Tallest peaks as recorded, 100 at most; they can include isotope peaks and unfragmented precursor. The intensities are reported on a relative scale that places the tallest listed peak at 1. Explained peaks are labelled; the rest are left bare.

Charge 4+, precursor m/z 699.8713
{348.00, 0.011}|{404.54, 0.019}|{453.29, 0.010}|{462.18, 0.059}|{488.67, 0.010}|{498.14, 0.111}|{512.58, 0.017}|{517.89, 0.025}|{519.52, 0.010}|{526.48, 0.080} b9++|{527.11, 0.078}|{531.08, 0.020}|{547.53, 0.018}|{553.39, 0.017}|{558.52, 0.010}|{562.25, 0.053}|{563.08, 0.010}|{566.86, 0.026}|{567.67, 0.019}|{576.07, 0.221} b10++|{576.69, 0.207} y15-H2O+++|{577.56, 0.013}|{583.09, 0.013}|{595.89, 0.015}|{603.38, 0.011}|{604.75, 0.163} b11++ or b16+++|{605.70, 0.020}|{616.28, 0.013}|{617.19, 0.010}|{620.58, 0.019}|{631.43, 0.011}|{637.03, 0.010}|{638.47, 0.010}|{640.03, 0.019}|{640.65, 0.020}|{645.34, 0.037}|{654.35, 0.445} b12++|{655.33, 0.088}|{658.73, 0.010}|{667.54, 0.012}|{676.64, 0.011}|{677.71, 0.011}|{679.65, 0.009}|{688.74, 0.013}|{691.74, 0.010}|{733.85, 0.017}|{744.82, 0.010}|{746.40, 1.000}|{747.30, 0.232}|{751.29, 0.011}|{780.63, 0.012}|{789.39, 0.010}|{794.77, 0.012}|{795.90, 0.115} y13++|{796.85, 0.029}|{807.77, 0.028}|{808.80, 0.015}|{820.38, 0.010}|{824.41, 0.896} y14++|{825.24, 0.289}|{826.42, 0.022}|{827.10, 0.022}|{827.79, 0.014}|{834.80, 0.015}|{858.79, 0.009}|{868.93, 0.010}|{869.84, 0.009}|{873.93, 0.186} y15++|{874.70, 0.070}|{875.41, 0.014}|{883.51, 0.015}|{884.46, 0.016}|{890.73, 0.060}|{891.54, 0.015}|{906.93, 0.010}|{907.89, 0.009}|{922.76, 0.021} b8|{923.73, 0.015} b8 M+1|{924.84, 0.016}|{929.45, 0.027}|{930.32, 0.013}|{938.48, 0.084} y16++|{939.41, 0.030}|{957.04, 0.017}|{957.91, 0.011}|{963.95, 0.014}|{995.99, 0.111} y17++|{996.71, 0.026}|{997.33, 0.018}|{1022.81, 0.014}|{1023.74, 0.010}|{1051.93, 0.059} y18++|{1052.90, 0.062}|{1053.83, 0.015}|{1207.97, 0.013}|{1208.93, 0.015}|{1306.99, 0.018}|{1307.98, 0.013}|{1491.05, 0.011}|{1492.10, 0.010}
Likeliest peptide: KPAHLFLDEVGVPYDELEHYVVVK [almost certain]
Chemical formula: C132H198N30O37
Monoisotopic mass: 2795.4534 Da
Precursor error: +1.0 ppm
Explained intensity: 45%
Bond coverage: 7 of 23
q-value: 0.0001
Protein match: Thiamine thiazole synthase, chloroplastic (THI1, D8TFQ8)
Neutral mass: 2795.456 Da

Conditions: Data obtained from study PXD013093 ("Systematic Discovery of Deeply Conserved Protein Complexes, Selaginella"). This sample is of Selaginella moellendorffii origin. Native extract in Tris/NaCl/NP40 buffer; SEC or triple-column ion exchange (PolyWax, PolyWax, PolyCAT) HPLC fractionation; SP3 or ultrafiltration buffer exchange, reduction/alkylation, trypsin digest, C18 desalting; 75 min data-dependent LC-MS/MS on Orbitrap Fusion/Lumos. Recorded for this sample: run type: fraction series; material: green tissue; extract: native protein extract, size exclusion chromatography; fraction: SEC fraction 20. Protein digestion was performed with trypsin. Which instrument? Orbitrap Fusion Lumos. Fragment m/z values are accurate only to about 0.5.